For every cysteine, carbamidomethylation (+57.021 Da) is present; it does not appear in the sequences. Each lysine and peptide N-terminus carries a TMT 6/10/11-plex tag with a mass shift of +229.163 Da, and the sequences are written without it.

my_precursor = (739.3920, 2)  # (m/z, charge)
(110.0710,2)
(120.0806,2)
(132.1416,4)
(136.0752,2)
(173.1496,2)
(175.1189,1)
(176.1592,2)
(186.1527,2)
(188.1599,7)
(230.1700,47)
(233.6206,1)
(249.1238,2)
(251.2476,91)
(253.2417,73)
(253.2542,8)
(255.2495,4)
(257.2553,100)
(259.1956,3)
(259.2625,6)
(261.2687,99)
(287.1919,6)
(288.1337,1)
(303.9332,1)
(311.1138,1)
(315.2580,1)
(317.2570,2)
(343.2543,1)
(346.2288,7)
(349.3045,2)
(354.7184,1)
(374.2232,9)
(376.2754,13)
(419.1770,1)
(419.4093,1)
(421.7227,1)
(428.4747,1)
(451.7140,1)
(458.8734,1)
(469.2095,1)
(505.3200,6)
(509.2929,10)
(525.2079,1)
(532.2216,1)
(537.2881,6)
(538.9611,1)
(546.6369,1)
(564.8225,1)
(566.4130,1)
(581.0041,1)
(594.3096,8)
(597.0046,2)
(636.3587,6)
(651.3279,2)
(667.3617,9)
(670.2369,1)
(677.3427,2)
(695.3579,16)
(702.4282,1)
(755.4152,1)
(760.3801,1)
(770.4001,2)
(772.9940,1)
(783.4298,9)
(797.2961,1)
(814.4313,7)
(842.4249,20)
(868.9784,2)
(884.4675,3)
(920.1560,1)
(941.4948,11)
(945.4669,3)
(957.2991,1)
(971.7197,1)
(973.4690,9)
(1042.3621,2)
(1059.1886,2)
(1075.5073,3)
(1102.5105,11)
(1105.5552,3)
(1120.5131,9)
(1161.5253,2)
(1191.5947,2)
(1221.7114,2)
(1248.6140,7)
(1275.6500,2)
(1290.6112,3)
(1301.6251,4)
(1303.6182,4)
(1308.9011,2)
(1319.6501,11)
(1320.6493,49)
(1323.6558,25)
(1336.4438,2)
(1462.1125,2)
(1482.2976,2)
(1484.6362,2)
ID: GSYGTFMEK (prob. 0.99)
Elemental formula: C61[13C]8H106N12[15N]2O19S
Monoisotopic mass: 1476.7688 Da
Share of listed intensity explained: 28%
Bonds covered: 8 of 8
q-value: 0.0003
Source protein: glutamine--fructose-6-phosphate transaminase (isomerizing) (MGAL_10B021185, A0A8B6EZL0)
Position in protein: 168-176
Organism: Mytilus galloprovincialis
Measured neutral mass: 1476.769 Da
Residues the ladder does not order: none
Marked peaks:
imm F: 120.0806
imm Y: 136.0752
whole tag: 230.1700
a1: 259.1956
b1: 287.1919
a2: 346.2288
b2: 374.2232
y1: 376.2754
y2: 505.3200
a3: 509.2929
b3: 537.2881
b4: 594.3096
y3: 636.3587
a5: 667.3617
b5-H2O: 677.3427
b5: 695.3579
y4: 783.4298
a6: 814.4313
b6: 842.4249
y5: 884.4675
y6: 941.4948
a7: 945.4669
b7: 973.4690
b8: 1102.5105
y8: 1191.5947

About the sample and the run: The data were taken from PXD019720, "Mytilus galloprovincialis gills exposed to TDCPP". The analysed material came from Mytilus galloprovincialis. Sample conditions: run type: fraction series; material: gills; mixed conditions: control, solvent control (acetone) and TDCPP 10 µg/L at 7 and 28 days; extract: high pH reversed-phase peptide fraction; fraction: fraction 5. Proteolytic enzyme: trypsin. Spectra were acquired on LTQ Orbitrap Elite.